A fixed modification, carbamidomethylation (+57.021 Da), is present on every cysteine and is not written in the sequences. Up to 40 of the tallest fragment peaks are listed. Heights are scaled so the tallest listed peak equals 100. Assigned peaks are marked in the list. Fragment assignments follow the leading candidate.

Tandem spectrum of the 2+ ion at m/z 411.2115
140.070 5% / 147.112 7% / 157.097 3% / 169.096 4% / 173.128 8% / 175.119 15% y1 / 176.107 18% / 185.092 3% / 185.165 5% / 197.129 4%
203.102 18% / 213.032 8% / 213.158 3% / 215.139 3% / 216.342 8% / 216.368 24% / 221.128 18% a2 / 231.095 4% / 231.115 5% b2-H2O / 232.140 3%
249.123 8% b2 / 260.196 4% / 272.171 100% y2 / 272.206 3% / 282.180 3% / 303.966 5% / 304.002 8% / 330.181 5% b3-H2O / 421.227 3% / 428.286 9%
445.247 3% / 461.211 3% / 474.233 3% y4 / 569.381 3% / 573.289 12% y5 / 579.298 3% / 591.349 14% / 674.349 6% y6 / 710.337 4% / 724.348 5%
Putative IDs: {"FTVSDPR": 0.99}
PTMs: none | Chemical formula: C36H56N10O12 | Monoisotopic mass: 820.4079 Da | Precursor mass error: +0.6 ppm | Protein match: Cytochrome c oxidase subunit 6C (cox6c, Q6ZM23) | Protein positions: 36-42 | Organism: Danio rerio | Precursor neutral mass: 820.408 Da

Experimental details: The sample analysed here came from Danio rerio. Conditions of this sample: material: photoreceptor outer segments (retina); genotype: bbs1 knockout; time: adult, 5 months; extract: sucrose gradient enriched outer segments. Proteolysis: trypsin. Instrument: Q Exactive HF, HCD.